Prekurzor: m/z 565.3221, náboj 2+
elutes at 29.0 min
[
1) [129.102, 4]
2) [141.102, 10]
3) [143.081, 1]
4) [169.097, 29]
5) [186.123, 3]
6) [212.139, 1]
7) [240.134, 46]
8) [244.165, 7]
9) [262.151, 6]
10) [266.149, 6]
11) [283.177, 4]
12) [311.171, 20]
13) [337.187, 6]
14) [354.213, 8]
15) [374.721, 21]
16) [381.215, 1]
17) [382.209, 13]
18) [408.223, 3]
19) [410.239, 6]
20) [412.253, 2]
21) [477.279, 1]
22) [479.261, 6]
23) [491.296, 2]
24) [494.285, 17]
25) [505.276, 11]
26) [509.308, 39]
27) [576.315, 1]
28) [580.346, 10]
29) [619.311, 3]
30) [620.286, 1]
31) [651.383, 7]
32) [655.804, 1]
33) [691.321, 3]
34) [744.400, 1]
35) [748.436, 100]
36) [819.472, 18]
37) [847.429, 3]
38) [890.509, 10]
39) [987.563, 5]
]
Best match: AAPAAPAAPPAPK (confidence 0.99)
Elemental formula: C52H84N14O14
Calculated monoisotopic mass: 1128.6291 Da
Share of listed intensity explained: 94%
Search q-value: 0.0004
Order taken from the database: P10-A11, P12-K13
Assignments:
- y1-H2O, 129.10
- AP-CO internal, 141.10
- b2, 143.08
- AP internal, 169.10
- a3, 212.14
- b3, 240.13
- y2, 244.17
- APP internal, 266.15
- a4, 283.18
- b4, 311.17
- PAAP internal, 337.19
- a5, 354.21
- y8++, 374.72
- b5, 382.21
- PAAPA internal, 408.22
- y9++, 410.24
- y4, 412.25
- b6, 479.26
- y11++, 494.29
- PAAPPA internal, 505.28
- y5, 509.31
- y6, 580.35
- y7, 651.38
- y8, 748.44
- y9, 819.47
- y10, 890.51
- y11, 987.56

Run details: Digestion was done with trypsin. Fragment spectra were generated by HCD and measured on Q Exactive.